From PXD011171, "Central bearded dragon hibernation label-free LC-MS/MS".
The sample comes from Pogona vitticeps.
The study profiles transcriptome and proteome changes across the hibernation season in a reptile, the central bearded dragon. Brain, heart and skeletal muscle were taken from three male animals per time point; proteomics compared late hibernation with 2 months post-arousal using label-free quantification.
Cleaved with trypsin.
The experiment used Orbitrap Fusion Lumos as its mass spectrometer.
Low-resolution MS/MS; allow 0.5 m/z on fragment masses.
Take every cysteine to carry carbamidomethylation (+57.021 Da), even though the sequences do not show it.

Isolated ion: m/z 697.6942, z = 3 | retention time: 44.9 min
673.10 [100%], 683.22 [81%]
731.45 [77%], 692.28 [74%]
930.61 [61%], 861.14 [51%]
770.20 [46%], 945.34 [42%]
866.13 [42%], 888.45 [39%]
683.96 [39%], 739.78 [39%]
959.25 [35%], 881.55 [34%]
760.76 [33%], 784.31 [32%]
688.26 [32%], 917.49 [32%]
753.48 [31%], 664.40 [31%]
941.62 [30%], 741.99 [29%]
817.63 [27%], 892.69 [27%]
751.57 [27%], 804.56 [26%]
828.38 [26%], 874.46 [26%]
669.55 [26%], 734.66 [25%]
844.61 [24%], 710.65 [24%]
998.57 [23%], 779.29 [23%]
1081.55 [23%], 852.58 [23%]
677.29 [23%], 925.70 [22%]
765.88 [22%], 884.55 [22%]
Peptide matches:
1) TIRLEFSTQGGPNRSSNAR [90%]
Modifications: none; Elemental formula: C86H143N31O30; Monoisotopic mass: 2090.0617 Da; Mass error: -0.4 ppm; Matched intensity: 12%; Bond coverage: 4 of 18; Precursor neutral mass: 2090.061 Da
Ion assignments:
* 739.78 = y14(2+)
* 861.14 = y16(2+)
* 779.29 = b14(2+)
* 959.25 = b18(2+)
* 804.56 = y15(2+) or y7